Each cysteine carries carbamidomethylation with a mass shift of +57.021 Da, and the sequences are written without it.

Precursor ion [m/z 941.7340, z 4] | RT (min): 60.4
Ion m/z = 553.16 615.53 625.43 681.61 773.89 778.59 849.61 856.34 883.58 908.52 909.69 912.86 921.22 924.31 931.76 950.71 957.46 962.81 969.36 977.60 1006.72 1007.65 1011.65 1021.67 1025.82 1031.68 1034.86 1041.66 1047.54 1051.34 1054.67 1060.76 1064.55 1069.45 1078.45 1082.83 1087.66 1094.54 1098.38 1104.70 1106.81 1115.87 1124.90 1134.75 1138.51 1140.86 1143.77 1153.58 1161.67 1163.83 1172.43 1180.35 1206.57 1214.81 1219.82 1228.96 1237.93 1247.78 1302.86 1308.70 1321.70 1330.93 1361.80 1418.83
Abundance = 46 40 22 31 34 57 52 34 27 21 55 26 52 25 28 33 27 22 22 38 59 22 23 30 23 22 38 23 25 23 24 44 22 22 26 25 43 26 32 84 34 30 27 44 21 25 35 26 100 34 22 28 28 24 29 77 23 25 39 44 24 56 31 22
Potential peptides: {"KVPTRVNNPELLGQYMIDSGNEFGPGTAYGNALIK": 0.99}
Mods: none; Molecular formula: C167H263N45O52S; Monoisotopic mass: 3762.9039 Da; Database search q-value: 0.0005; Protein match: Endophilin-B1 (SH3GLB1, A0ABM5G8M7); Residues the ladder does not order: K1-V6, E10-L12, Q14-M16, D18-E22, G30-K35
Peak labels: [(1161.67, "y12"), (1104.70, "y11"), (1228.96, "b22^2+"), (1006.72, "b9"), (778.59, "y7"), (1330.93, "b24^2+"), (909.69, "b8"), (921.22, "b16^2+"), (849.61, "y8"), (553.16, "y11^2+"), (1308.70, "y13"), (615.53, "y6"), (977.60, "b17^2+"), (950.71, "y9"), (1361.80, "b12"), (681.61, "b6"), (1219.82, "b22-H2O^2+"), (1007.65, "y10"), (962.81, "y19^2+"), (1418.83, "b13")]

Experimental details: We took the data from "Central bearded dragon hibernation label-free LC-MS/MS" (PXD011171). The sample derives from Pogona vitticeps. Digestion of the proteins employed trypsin. The peptides were measured on Orbitrap Fusion Lumos. Fragment m/z values are accurate only to about 0.5.